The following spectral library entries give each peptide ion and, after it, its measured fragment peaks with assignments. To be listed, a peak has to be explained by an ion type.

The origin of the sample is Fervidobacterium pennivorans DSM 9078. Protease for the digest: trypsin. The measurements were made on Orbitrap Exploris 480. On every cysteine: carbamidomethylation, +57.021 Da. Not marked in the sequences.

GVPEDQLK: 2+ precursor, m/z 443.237
129.102	100	a2
130.086	9	y1-17
147.112	15	y1
157.097	11	b2
197.128	2	int VP
199.107	9	int PE-28
216.097	1	int DQ-28
227.102	9	int PE
242.151	1	int QL
244.093	5	int DQ
260.197	3	y2
342.129	9	int PED
355.123	2	int EDQ-18
356.188	2	y6-18(2+)
356.680	1	y6-17(2+)
357.175	3	int DQL
365.192	80	y6(2+)
370.244	3	y3-18
371.230	3	y3-17
373.131	3	int EDQ
388.255	4	y3
470.187	16	int PEDQ
503.281	16	y4
583.271	6	int PEDQL
614.313	5	y5-18
632.323	27	y5
729.376	33	y6
Assignment confidence: 99%